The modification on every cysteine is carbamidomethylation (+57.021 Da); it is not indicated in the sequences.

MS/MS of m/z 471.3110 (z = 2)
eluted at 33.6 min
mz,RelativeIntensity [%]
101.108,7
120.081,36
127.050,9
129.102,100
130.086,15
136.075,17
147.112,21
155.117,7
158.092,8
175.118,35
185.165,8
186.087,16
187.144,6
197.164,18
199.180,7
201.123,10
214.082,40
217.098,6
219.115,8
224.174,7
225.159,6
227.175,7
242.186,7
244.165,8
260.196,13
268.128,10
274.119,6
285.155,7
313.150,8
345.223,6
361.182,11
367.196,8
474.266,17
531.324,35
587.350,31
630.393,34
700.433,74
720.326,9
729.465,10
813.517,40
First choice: KLIIEGIR
Est. probability: 99%
Modified residues: none | Chemical formula: C43H80N12O11 | Calculated monoisotopic mass: 940.6070 Da | Precursor error: +0.5 ppm | Explained intensity: 33% | Measured neutral mass: 940.607 Da | Peptide ends: one end was not made by the enzyme
Peak annotations: 700.433 [y6], 813.517 [y7], 175.118 [y1], 587.350 [y5], 474.266 [y4], 158.092 [y1-NH3], 224.174 [b2-H2O], 242.186 [b2], 101.108 [a1], 225.159 [b2-NH3], 345.223 [y3]

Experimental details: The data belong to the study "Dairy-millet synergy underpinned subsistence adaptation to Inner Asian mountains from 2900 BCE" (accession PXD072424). The specimen is from Homo sapiens. Sample conditions: material: dental calculus; extract: EDTA demineralization, FASP tryptic digest. The protein sample was treated with trypsin for digestion. Mass spectrometer: Q Exactive HF.